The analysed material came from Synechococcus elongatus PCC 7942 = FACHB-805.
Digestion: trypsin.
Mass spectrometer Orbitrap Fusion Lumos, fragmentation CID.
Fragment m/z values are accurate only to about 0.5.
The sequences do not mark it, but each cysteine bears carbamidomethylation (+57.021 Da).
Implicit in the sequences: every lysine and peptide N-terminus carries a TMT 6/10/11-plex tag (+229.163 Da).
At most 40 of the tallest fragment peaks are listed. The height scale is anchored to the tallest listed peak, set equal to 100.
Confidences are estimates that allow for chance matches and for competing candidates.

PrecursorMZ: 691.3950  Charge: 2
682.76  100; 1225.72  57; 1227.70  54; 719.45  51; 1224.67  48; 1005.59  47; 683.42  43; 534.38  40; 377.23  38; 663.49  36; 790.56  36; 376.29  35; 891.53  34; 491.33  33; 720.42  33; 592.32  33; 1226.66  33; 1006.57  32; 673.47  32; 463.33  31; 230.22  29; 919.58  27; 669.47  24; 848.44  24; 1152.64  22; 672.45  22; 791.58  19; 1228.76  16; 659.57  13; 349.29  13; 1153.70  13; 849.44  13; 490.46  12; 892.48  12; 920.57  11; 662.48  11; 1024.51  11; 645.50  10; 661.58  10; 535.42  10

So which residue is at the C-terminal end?
That is lysine (K).

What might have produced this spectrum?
{"FNTAGQASK": "99%"}

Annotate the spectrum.
a1 at 349.29, y1 at 376.29, b1 at 377.23, y2 or a2 at 463.33, b2 at 491.33, y3 at 534.38, y3 isotope at 535.42, b3 at 592.32, y4-NH3 or b4-H2O at 645.50, y4 at 662.48, b4 at 663.49, p-H2O++ at 682.76, y5 at 719.45, y6 at 790.56, y6 isotope at 791.58, b6 at 848.44, b6 isotope at 849.44, y7 at 891.53, y7 isotope at 892.48, b7 at 919.58, b7 isotope at 920.57, y8 at 1005.59

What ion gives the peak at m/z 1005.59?
m/z 1005.59 represents y8, namely the last 8 residues (NTAGQASK), charge 1+.

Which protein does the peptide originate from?
Fructose-1,6-bisphosphate aldolase (cbbA, Q8VW88), residues 323 to 331.

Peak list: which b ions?
b1, b2, b3, b4, b6 and b7.

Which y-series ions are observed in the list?
y1, y3, y4, y5, y6, y7 and y8.